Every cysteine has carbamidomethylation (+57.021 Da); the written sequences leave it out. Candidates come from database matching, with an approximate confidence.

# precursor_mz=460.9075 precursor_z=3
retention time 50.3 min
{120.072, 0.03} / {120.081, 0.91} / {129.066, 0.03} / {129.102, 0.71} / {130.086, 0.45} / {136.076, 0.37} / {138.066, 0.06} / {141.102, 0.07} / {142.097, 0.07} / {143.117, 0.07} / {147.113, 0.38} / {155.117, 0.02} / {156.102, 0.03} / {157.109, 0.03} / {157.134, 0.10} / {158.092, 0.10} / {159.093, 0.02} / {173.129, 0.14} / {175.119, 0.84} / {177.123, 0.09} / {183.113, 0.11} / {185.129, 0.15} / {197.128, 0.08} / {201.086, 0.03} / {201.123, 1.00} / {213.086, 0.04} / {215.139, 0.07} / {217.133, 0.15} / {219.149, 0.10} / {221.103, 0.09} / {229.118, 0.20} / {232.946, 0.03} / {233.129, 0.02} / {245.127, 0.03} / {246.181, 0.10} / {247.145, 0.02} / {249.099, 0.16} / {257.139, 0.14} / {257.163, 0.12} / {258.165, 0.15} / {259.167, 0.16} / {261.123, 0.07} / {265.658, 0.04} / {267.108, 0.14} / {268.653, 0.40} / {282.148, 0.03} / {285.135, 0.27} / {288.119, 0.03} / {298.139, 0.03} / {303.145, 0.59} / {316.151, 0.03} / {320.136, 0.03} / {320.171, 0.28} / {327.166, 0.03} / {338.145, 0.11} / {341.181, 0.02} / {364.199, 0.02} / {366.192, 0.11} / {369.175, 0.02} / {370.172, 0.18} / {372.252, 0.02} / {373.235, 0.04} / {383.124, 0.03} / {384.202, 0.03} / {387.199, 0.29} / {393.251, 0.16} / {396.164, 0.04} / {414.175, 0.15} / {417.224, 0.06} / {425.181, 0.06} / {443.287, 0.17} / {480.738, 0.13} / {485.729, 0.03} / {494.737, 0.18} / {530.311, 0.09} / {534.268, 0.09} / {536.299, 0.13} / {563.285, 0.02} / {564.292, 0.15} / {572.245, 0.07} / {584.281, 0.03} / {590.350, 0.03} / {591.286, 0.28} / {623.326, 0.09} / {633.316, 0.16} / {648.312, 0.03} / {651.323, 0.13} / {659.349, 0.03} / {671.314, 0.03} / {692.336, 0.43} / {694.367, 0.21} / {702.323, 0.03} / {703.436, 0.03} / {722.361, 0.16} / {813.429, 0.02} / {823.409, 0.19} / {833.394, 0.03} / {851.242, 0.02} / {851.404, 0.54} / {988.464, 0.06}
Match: YRPFSAEHFVK (0.99)
Modified residues: none
Formula: C66H93N17O16
Error: +1.5 ppm
Species: Treponema denticola
Measured neutral mass: 1379.701 Da
Termini: one end was not made by the enzyme
Order not shown by the fragments: Y1-R2
What each peak is:
imm. F	120.081
y1-H2O	129.102
b2-NH3	303.145
b7	851.404
y1-NH3	130.086
y1	147.113
imm. Y	136.076
b2	320.171
a6	694.367
a7	823.409
b8 2+	494.737
b5-H2O	633.316
b6	722.361
y3	393.251
internal EHF	414.175
b4	564.292
a4	536.299
b5	651.323
internal AEH	338.145
y2	246.181
y4	530.311
a5	623.326
y3 2+	197.128
b3	417.224
b8	988.464
internal SAEH	425.181
y4 2+	265.658
internal EHF-H2O	396.164
y5	659.349
internal AEH-H2O	320.136
internal HFV	384.202
internal SAE	288.119
b8-H2O 2+	485.729
b7-H2O	833.394

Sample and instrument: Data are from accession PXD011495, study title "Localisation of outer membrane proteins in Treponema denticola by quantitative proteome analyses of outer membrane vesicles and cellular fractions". Origin (species): Treponema denticola ATCC 35405. Sample conditions: strain: ATCC 35405. Enzyme: trypsin. What were the spectra measured on? Q Exactive.